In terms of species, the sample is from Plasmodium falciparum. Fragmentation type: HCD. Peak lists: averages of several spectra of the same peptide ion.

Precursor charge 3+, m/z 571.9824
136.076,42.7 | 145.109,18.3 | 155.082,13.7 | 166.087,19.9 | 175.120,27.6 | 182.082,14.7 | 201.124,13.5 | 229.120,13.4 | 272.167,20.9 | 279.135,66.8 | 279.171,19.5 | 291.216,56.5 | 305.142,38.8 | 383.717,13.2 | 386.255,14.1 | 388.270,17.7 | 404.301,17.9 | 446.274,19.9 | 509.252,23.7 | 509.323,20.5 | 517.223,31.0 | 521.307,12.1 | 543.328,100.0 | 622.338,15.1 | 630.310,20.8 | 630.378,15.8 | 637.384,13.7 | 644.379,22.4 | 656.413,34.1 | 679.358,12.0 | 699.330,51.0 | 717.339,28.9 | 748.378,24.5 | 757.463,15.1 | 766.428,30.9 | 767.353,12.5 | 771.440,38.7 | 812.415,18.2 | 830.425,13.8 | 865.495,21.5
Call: (itraq4)-C(cam)PDLSLIDLPGITR (high)
Modifications: an iTRAQ 4-plex tag on the N-terminus and carbamidomethylation on C1
Bonds covered: 10 of 13
Order not fixed by the main ion series: P2-D3, G11-T13
Explained peaks:
ion	m/z
y1	175.120
y4	446.274
y5	543.328
y5++	272.167
y6	656.413
y7	771.440
b1	305.142
b3	517.223
b4	630.310
b5	717.339
b6	830.425
b5-H2O	699.330
b6-H2O	812.415
internal-PG	155.082
internal-LS	201.124
internal-DL	229.120
tag ion	145.109